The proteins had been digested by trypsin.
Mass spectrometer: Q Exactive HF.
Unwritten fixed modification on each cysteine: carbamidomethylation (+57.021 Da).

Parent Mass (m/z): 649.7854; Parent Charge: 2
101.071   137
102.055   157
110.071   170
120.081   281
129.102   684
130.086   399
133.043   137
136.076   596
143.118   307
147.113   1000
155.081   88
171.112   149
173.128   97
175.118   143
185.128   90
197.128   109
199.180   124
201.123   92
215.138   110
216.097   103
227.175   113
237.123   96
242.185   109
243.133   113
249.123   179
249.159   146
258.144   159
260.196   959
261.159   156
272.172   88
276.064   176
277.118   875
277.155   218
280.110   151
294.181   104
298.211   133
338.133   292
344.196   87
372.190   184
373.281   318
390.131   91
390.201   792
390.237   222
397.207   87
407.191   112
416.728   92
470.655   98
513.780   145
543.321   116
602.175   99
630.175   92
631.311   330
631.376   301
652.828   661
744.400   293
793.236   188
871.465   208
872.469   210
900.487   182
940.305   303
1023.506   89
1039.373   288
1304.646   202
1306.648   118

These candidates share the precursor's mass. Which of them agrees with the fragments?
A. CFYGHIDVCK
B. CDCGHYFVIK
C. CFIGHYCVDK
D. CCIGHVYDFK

Choice B (CDCGHYFVIK). In terms of matched b and y ions, the counts are 1 for A, 9 for B, 1 for C and 2 for D.

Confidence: secure
Peak identities: imm H 110.07; imm F 120.08; y1-H2O 129.10; y1-NH3 130.09; a1 133.04; imm Y 136.08; y1 147.11; y2-H2O 242.19; y2 260.20; b2 276.06; b7++ 470.66; a5 602.18; b5 630.18; b6 793.24; b7 940.31; y8 1023.51; b8 1039.37